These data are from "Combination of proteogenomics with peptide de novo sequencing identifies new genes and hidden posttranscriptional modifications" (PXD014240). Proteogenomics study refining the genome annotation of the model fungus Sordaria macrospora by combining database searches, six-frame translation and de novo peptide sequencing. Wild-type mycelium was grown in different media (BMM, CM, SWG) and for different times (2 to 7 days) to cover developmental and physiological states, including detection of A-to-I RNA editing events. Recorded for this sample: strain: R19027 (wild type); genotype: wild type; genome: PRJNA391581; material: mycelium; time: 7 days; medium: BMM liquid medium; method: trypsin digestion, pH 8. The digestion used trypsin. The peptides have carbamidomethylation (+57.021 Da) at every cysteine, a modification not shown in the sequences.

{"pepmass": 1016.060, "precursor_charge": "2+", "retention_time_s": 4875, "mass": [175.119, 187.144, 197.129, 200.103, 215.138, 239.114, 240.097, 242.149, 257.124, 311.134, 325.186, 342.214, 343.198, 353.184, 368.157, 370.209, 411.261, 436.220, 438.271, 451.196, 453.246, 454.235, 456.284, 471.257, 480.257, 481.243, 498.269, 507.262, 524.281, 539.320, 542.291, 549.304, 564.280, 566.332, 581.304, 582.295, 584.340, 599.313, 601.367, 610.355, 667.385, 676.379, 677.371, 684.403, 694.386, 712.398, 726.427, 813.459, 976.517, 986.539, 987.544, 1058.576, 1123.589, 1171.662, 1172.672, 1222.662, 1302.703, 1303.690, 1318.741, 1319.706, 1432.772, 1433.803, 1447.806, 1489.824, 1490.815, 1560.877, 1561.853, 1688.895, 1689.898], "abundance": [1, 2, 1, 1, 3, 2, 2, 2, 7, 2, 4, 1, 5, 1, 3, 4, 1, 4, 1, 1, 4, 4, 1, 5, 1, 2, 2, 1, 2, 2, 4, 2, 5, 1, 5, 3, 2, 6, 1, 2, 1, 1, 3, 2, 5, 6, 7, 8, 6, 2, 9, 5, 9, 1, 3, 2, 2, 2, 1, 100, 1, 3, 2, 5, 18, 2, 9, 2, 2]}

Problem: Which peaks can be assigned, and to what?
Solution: 175.119 y1 +R, 726.427 y7, 813.459 y8 +S, 976.517 y9 +Y, 1123.589 y10 +F, 1222.662 y11 +V, 1319.706 y12 +P, 1432.772 y13 +I, 1489.824 y14 +G, 1560.877 y15 +A, 1688.895 y16 +Q, 215.138 b2 +TL, 343.198 b3 +Q, 471.257 b4 +Q, 542.291 b5 +A, 599.313 b6 +G, 712.398 b7 +I, 480.257 y9-NH3²⁺, 1302.703 y12-NH3, 197.129 b2-H2O, 325.186 b3-H2O, 453.246 b4-H2O, 454.235 b4-NH3, 524.281 b5-H2O, 581.304 b6-H2O, 582.295 b6-NH3, 694.386 b7-H2O, 187.144 a2, 684.403 a7, 200.103 int. QA, 242.149 int. LQ, 257.124 int. QQ, 370.209 int. LQQ, 507.262 int. PVFY, 1689.898 y16+i

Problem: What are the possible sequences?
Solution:
1. TLQQAGIPVFYSPNLGGLR | 99%

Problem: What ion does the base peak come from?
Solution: Assignment for m/z 1319.706: y12, i.e. the last 12 residues (PVFYSPNLGGLR), charge 1+.